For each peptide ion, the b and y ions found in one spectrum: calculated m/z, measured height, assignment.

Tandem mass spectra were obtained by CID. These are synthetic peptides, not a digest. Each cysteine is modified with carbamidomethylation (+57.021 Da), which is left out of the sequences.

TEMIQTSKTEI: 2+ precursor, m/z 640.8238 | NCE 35
231.098 | 215 (b2);
261.145 | 39 (y2);
362.138 | 262 (b3);
362.192 | 262 (y3);
403.716 | 6 (y7++);
460.231 | 43 (b8++);
460.258 | 43 (y8++);
475.222 | 199 (b4);
490.287 | 123 (y4);
510.755 | 142 (b9++);
525.779 | 74 (y9++);
575.276 | 999 (b10++);
577.319 | 159 (y5);
590.300 | 14 (y10++);
603.281 | 143 (b5);
678.367 | 268 (y6);
704.328 | 75 (b6);
791.360 | 100 (b7);
806.425 | 295 (y7);
919.455 | 450 (b8);
919.509 | 450 (y8);
1020.503 | 233 (b9);
1050.550 | 153 (y9);
1149.546 | 218 (b10);
1179.593 | 3 (y10)

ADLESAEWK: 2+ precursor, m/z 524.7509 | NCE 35
147.113 | 1 (y1);
187.071 | 81 (b2);
267.140 | 6 (y4++);
300.155 | 145 (b3);
333.192 | 229 (y2);
375.177 | 11 (y6++);
429.198 | 266 (b4);
431.719 | 602 (y7++);
462.235 | 150 (y3);
489.232 | 66 (y8++);
516.230 | 587 (b5);
533.272 | 150 (y4);
587.267 | 105 (b6);
620.304 | 999 (y5);
716.310 | 154 (b7);
749.346 | 632 (y6);
862.430 | 479 (y7);
902.389 | 140 (b8);
977.457 | 36 (y8)

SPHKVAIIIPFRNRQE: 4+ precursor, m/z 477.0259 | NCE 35
148.060 | 5 (y1);
150.753 | 1 (b4+++);
185.092 | 76 (b2);
207.455 | 2 (b6+++);
216.614 | 4 (y3++);
225.627 | 6 (b4++);
245.150 | 8 (b7+++);
273.635 | 6 (y4++);
275.161 | 65 (b5++);
276.119 | 6 (y2);
310.679 | 75 (b6++);
316.167 | 53 (y7+++);
320.539 | 4 (b9+++);
322.151 | 21 (b3);
351.686 | 16 (y5++);
352.890 | 7 (b10+++);
353.861 | 60 (y8+++);
367.221 | 259 (b7++);
391.556 | 22 (y9+++);
423.763 | 131 (b8++);
425.220 | 30 (y6++);
429.251 | 40 (y10+++);
450.246 | 46 (b4);
452.930 | 27 (y11+++);
453.947 | 21 (b12+++);
473.746 | 1 (y7++);
491.961 | 2 (b13+++);
528.651 | 69 (y13+++);
528.832 | 69 (b10++);
530.288 | 661 (y8++);
543.995 | 9 (b14+++);
546.263 | 25 (y4);
549.314 | 81 (b5);
574.337 | 999 (y14+++);
586.681 | 798 (b15+++);
586.830 | 798 (y9++);
602.366 | 24 (b11++);
606.688 | 55 (y15+++);
620.352 | 50 (b6);
643.372 | 369 (y10++);
678.891 | 217 (y11++);
680.417 | 28 (b12++);
702.364 | 1 (y5);
733.436 | 46 (b7);
737.438 | 1 (b13++);
792.473 | 27 (y13++);
815.489 | 3 (b14++);
846.520 | 29 (b8);
849.433 | 1 (y6);
879.518 | 1 (b15++);
909.529 | 1 (y15++);
946.485 | 1 (y7);
959.604 | 2 (b9);
1203.725 | 1 (b11)

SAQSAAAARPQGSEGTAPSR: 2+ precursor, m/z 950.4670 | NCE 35
359.204 | 28 (y3);
430.241 | 90 (y4);
445.204 | 32 (b5);
456.238 | 23 (b10++);
495.236 | 15 (y10++);
531.289 | 37 (y5);
587.278 | 67 (b7);
588.310 | 614 (y6);
656.816 | 15 (b14++);
658.315 | 72 (b8);
685.326 | 25 (b15++);
692.850 | 99 (y14++);
717.353 | 82 (y7);
728.369 | 92 (y15++);
763.887 | 70 (y16++);
804.385 | 106 (y8);
814.417 | 520 (b9);
861.406 | 170 (y9);
863.411 | 98 (b19++);
871.432 | 126 (y18++);
911.469 | 44 (b10);
1039.528 | 40 (b11);
1086.517 | 999 (y11);
1096.549 | 60 (b12);
1183.581 | 100 (b13);
1312.624 | 535 (b14);
1313.656 | 386 (y13);
1369.646 | 98 (b15);
1455.730 | 13 (y15);
1470.693 | 79 (b16);
1541.730 | 263 (b17)

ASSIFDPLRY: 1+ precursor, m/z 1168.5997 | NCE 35
338.182 | 5 (y2);
359.193 | 1 (b4);
451.266 | 4 (y3);
506.261 | 4 (b5);
548.319 | 999 (y4);
621.288 | 2 (b6);
663.346 | 6 (y5);
718.341 | 1 (b7);
810.414 | 4 (y6);
831.425 | 6 (b8);
923.499 | 7 (y7);
987.526 | 111 (b9);
1010.531 | 14 (y8);
1097.563 | 3 (y9)

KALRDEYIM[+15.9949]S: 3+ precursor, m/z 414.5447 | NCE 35
157.115 | 9 (b3++);
200.139 | 22 (b2);
235.166 | 128 (b4++);
253.085 | 44 (y2);
292.679 | 9 (b5++);
313.223 | 1 (b3);
357.201 | 6 (b6++);
366.169 | 5 (y3);
438.732 | 51 (b7++);
495.274 | 553 (b8++);
521.747 | 3 (y8++);
529.233 | 21 (y4);
557.266 | 16 (y9++);
568.792 | 999 (b9++);
658.275 | 1 (y5);
713.394 | 1 (b6);
876.457 | 3 (b7);
929.403 | 1 (y7);
989.541 | 1 (b8)

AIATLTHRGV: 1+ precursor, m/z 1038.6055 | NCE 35
331.209 | 28 (y3);
357.213 | 26 (b4);
468.268 | 100 (y4);
470.297 | 13 (b5);
569.315 | 69 (y5);
571.345 | 44 (b6);
682.399 | 89 (y6);
708.404 | 200 (b7);
783.447 | 87 (y7);
854.484 | 90 (y8);
864.505 | 999 (b8);
921.526 | 174 (b9);
967.568 | 25 (y9)

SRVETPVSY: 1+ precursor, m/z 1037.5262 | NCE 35
343.209 | 83 (b3);
368.182 | 30 (y3);
465.234 | 414 (y4);
472.251 | 839 (b4);
566.282 | 118 (y5);
573.299 | 349 (b5);
670.352 | 17 (b6);
695.325 | 22 (y6);
769.420 | 180 (b7);
794.393 | 60 (y7);
856.452 | 999 (b8);
950.494 | 58 (y8)

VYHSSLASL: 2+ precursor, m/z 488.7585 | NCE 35
219.134 | 564 (y2);
244.119 | 1 (b4++);
263.139 | 7 (b2);
287.635 | 2 (b5++);
290.171 | 82 (y3);
344.177 | 1 (b6++);
379.695 | 24 (b7++);
400.198 | 114 (b3);
403.255 | 13 (y4);
423.211 | 400 (b8++);
439.224 | 2 (y8++);
574.262 | 26 (b5);
577.319 | 30 (y6);
687.346 | 221 (b6);
714.378 | 23 (y7);
758.383 | 999 (b7);
845.415 | 563 (b8);
877.441 | 2 (y8)

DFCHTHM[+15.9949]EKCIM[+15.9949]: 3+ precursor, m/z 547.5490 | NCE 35
166.053 | 65 (y1);
263.103 | 85 (b2);
279.137 | 30 (y2);
280.600 | 28 (b4++);
284.135 | 1 (y4++);
348.656 | 15 (y5++);
422.174 | 82 (y6++);
423.133 | 119 (b3);
439.168 | 31 (y3);
473.171 | 68 (b7++);
490.704 | 102 (y7++);
537.692 | 9 (b8++);
560.192 | 69 (b4);
567.263 | 67 (y4);
601.740 | 85 (b9++);
609.757 | 233 (y9++);
661.240 | 49 (b5);
681.755 | 247 (b10++);
689.772 | 999 (y10++);
696.305 | 108 (y5);
738.297 | 473 (b11++);
763.306 | 19 (y11++);
798.299 | 69 (b6);
843.341 | 120 (y6);
945.334 | 9 (b7);
980.400 | 19 (y7);
1074.377 | 12 (b8);
1081.448 | 11 (y8);
1202.472 | 2 (b9);
1218.506 | 1 (y9);
1362.502 | 1 (b10)

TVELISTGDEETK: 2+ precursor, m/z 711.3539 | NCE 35
201.123 | 10 (b2);
248.160 | 17 (y2);
330.166 | 99 (b3);
339.651 | 1 (y6++);
377.203 | 23 (y3);
390.175 | 1 (y7++);
433.691 | 1 (y8++);
443.250 | 259 (b4);
490.233 | 10 (y9++);
506.246 | 39 (y4);
546.775 | 2 (y10++);
556.334 | 287 (b5);
611.296 | 155 (y11++);
621.273 | 86 (y5);
643.366 | 86 (b6);
660.830 | 12 (y12++);
678.294 | 411 (y6);
744.414 | 49 (b7);
779.342 | 264 (y7);
801.435 | 25 (b8);
866.374 | 999 (y8);
916.462 | 29 (b9);
979.458 | 360 (y9);
1045.505 | 36 (b10);
1092.542 | 160 (y10);
1174.547 | 51 (b11);
1221.584 | 230 (y11);
1275.595 | 44 (b12);
1320.653 | 1 (y12)

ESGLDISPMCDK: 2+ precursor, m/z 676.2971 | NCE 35
217.082 | 2 (b2);
262.140 | 20 (y2);
274.103 | 10 (b3);
369.151 | 58 (y6++);
387.187 | 23 (b4);
422.170 | 45 (y3);
425.694 | 1 (y7++);
483.207 | 24 (y8++);
502.214 | 44 (b5);
539.749 | 21 (y9++);
553.211 | 24 (y4);
568.260 | 19 (y10++);
611.776 | 12 (y11++);
615.298 | 197 (b6);
650.264 | 542 (y5);
702.330 | 67 (b7);
737.296 | 999 (y6);
850.380 | 219 (y7);
930.424 | 18 (b9);
965.407 | 296 (y8);
1078.491 | 22 (y9);
1090.454 | 12 (b10);
1135.512 | 46 (y10);
1205.481 | 25 (b11);
1222.544 | 2 (y11)